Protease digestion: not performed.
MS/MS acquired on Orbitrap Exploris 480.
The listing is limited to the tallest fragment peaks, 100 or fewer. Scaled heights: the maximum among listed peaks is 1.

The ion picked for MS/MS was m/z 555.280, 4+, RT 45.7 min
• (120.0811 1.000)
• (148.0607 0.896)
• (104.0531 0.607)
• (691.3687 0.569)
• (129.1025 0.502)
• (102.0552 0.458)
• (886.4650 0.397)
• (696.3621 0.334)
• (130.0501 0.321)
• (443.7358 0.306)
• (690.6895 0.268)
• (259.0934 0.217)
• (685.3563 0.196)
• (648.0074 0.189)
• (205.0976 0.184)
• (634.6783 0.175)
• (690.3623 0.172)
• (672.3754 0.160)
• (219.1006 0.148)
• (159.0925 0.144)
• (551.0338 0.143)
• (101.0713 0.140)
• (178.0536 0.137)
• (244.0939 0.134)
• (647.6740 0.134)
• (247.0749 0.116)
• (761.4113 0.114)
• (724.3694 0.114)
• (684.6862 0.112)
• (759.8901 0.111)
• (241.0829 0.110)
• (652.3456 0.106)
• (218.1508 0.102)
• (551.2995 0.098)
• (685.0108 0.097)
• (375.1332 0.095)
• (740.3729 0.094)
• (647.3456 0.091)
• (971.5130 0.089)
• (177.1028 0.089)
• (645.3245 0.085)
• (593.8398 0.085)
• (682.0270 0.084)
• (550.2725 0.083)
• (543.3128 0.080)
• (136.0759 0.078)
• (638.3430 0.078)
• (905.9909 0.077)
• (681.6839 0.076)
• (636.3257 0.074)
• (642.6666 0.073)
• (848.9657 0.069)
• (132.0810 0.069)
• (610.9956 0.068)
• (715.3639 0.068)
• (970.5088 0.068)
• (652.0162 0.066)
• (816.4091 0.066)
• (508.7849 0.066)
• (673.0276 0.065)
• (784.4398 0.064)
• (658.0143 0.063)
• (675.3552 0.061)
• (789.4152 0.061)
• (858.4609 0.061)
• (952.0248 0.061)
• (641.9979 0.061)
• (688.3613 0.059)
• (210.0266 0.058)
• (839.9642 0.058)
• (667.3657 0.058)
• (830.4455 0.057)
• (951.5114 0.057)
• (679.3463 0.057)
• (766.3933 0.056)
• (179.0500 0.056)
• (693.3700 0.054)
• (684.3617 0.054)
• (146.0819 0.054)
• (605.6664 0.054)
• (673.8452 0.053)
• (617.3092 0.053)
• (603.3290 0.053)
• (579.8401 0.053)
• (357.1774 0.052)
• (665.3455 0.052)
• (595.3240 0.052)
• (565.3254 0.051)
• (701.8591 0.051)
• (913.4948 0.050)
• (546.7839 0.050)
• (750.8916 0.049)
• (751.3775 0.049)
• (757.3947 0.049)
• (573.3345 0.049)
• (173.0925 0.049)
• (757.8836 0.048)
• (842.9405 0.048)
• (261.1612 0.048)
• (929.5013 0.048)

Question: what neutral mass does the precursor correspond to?
The expression (m/z − 1.00728) × 4 evaluates to 2217.091 Da.

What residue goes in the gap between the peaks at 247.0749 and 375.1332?
Taking the difference yields 128.0583, in agreement with glutamine (Q), residue mass 128.0586.

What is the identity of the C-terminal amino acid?
The residue is glutamate (E).

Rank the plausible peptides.
MDQLAKELTAEKRLEGQEE (99%)

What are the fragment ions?
148.0607	y(1)
104.0531	M immonium
102.0552	E immonium
696.3621	y(18)^3
130.0501	y(1)-H2O
259.0934	y(2)-H2O
648.0074	b(17)^3
551.0338	precursor-NH3^4
101.0713	Q immonium
247.0749	b(2)
375.1332	b(3)
971.5130	b(17)^2
645.3245	y(11)^2
550.2725	y(9)-H2O^2
636.3257	y(11)-H2O^2
970.5088	y(8)-H2O
658.0143	y(17)^3
830.4455	y(14)^2
766.3933	y(13)^2
357.1774	int. DQL
701.8591	y(12)^2
913.4948	y(16)-H2O^2
757.8836	y(13)-NH3^2

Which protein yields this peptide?
Chromogranin-A (CHGA, P10645), residues 345 to 363.